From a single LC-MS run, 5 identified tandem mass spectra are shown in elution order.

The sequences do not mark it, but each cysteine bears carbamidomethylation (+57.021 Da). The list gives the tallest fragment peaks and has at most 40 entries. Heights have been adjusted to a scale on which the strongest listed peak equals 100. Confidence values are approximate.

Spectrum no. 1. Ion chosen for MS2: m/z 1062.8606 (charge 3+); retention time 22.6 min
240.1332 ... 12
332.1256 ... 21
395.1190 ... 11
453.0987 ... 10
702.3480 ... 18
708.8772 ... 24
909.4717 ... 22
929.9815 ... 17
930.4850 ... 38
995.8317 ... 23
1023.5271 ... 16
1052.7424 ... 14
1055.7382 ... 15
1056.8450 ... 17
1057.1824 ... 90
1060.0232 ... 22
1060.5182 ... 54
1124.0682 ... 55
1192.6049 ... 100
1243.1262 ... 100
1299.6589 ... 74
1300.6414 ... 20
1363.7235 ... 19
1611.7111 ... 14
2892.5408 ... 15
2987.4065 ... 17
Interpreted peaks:
708.8772	y12 2+
929.9815	y16 2+
1060.0232	y18 2+ +ME
1124.0682	y19 2+ +K
1192.6049	y20 2+ +H
1243.1262	y21 2+ +T
1299.6589	y22 2+ +L
1363.7235	y23 2+ +K
332.1256	b3 +MAE
702.3480	b6 +EKL
1056.8450	parent-H2O 3+
1057.1824	parent-NH3 3+
930.4850	y16 2+ isotope
1060.5182	y18 2+ isotope
Suggested sequence: MAEEKLTHKMEANKENREAQMAAKLER, probability 90%

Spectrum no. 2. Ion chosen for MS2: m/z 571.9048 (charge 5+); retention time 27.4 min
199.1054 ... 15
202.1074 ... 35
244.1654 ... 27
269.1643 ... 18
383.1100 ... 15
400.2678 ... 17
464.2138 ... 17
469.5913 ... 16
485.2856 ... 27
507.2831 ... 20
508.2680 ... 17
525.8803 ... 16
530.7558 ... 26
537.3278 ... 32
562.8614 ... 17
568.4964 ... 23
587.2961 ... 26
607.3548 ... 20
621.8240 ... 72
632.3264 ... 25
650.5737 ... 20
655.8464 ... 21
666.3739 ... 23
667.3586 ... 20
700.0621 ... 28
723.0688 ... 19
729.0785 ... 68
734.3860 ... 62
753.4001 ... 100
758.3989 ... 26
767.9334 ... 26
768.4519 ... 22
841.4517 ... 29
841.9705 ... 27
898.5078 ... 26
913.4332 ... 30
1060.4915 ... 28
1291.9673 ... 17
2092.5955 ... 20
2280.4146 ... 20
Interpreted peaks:
244.1654	y2 +PK
400.2678	y3 +R
537.3278	y4 +H
269.1643	y4 2+
666.3739	y5 +E
753.4001	y6 +S
913.4332	y7 +C
1060.4915	y8 +F
530.7558	y8 2+
587.2961	y9 2+ +L
734.3860	y18 3+
767.9334	b14 2+
841.4517	b15 2+ +F
Suggested sequence: KKDPNAPKRPPSAFFLFCSEHRPK selected as M+1, probability 90%

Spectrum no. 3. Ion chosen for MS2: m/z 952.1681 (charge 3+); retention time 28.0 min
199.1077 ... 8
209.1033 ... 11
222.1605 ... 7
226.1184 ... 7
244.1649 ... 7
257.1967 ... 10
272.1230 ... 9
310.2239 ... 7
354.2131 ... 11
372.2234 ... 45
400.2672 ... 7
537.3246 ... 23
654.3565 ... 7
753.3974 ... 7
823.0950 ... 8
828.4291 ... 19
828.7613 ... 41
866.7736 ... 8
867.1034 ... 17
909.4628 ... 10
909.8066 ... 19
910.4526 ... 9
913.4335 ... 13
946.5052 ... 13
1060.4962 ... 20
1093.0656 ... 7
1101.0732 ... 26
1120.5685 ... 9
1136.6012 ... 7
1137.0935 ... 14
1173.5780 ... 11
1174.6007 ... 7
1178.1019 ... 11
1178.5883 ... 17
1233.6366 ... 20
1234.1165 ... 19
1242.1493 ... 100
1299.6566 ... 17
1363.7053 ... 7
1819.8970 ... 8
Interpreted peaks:
244.1649	y2 +PK
400.2672	y3 +R
537.3246	y4 +H
753.3974	y6 +SE
913.4335	y7 +C
1060.4962	y8 +F
1173.5780	y9 +L
1819.8970	y15
910.4526	y15 2+
1101.0732	y18 2+ +PKR
1136.6012	y19 2+ +A
1242.1493	y21 2+ +PN
828.4291	y21 3+
1299.6566	y22 2+ +D
866.7736	y22 3+
1363.7053	y23 2+ +K
257.1967	b2 +KK
372.2234	b3 +D
654.3565	b6 +PNA
1233.6366	y21-NH3 2+
354.2131	b3-H2O
946.5052	parent-NH3 3+
828.7613	y21 3+ isotope
867.1034	y22 3+ isotope
1137.0935	y19 2+ isotope
Suggested sequence: KKDPNAPKRPPSAFFLFCSEHRPK, probability 99%

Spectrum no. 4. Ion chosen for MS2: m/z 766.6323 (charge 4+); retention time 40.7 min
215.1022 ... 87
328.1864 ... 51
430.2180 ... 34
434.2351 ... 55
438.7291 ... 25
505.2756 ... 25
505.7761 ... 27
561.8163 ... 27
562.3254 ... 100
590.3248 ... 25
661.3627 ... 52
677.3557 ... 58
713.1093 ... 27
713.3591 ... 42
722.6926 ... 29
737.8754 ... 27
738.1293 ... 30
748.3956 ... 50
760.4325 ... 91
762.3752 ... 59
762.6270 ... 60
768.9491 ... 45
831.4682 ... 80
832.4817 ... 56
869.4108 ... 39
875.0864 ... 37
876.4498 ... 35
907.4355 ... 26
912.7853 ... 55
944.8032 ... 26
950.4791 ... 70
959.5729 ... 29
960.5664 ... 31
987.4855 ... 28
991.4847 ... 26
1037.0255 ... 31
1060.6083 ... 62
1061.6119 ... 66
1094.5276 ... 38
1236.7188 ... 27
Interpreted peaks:
434.2351	y4
562.3254	y5 +K
677.3557	y6 +D
748.3956	y7 +A
876.4498	y8 +Q
438.7291	y8 2+
991.4847	y9 +D
722.6926	y18 3+
875.0864	y22 3+
912.7853	y23 3+ +L
950.4791	y24 3+ +L
713.1093	y24 4+
737.8754	y25 4+ +V
215.1022	b2 +DV
328.1864	b3 +L
1037.0255	b17 2+
1094.5276	b18 2+ +D
430.2180	y8-NH3 2+
762.3752	parent-NH3 4+
713.3591	y24 4+ isotope
738.1293	y25 4+ isotope
762.6270	parent-NH3 4+ isotope
Suggested sequence: DVLLQVDDERRNAEQYKDQADKASTR, probability 90%

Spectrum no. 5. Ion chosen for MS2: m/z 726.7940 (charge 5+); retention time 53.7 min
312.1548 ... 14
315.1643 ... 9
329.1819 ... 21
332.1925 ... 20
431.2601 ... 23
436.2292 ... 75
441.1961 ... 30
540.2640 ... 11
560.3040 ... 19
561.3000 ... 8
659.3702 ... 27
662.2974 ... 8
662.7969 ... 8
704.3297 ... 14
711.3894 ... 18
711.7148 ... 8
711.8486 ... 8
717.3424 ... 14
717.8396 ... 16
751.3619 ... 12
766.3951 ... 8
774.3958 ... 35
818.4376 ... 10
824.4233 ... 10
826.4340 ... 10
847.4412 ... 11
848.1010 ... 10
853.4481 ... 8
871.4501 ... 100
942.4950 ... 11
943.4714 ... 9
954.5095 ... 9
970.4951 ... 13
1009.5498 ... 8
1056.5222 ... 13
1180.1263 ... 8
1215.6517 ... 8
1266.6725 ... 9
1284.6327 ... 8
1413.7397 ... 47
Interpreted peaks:
332.1925	y3 +QGK
431.2601	y4 +V
560.3040	y5 +E
659.3702	y6 +V
774.3958	y7 +D
871.4501	y8 +P
436.2292	y8 2+
942.4950	y9 +A
1056.5222	y10 +N
1284.6327	y12 +DI
329.1819	b3 +VQT
315.1643	y3-NH3
853.4481	y8-H2O
1215.6517	y23-H2O 2+
312.1548	b3-NH3
751.3619	b7-H2O
441.1961	PEVD internal
540.2640	PEVDV internal
Suggested sequence: VQTPEVDVKGKKPDIDITGPKVDINAPDVEVQGK selected as M+1, probability 90%

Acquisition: The material is from Homo sapiens. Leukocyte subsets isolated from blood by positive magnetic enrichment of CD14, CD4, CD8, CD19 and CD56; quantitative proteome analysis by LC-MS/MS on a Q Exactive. Conditions of this sample: clinical group: rheumatoid arthritis; material: CD14+ monocytes; method: LC-MS/MS Q Exactive. Peptides were generated by digestion with trypsin. Fragment ions were generated by HCD.